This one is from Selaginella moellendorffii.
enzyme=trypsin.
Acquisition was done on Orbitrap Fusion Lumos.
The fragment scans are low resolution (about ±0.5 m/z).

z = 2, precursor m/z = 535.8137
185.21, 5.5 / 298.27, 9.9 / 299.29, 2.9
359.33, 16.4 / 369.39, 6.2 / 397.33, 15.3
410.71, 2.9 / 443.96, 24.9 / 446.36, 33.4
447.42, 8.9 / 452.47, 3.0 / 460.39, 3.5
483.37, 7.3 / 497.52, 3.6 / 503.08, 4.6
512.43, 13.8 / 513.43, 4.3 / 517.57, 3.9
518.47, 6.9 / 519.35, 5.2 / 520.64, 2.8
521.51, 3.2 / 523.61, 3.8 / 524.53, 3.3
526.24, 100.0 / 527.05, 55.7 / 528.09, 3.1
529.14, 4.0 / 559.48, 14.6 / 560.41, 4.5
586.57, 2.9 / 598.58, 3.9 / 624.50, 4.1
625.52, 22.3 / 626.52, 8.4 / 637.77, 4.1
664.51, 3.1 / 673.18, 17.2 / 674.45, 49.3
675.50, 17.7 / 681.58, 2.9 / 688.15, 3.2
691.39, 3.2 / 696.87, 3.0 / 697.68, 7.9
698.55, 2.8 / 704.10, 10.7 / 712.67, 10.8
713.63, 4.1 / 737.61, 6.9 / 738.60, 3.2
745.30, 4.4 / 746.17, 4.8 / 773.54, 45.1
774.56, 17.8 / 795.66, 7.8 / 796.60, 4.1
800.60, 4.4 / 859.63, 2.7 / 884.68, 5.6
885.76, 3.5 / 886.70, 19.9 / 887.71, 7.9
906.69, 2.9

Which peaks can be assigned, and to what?
y3 (359.33); y4 (446.36); y5 (559.48); y6 (674.45); y7 (773.54); y8 (886.70); y8²⁺ (443.96); b2 (185.21); b3 (298.27); b4 (397.33); b5 (512.43); b6 (625.52); b7 (712.67); a4 (369.39); y4+i (447.42); b5+i (513.43); y5+i (560.41); b6+i (626.52); y6+i (675.50); b7+i (713.63); y7+i (774.56); y8+i (887.71)

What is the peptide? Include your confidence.
LAIVDISPSR (confidence 0.99)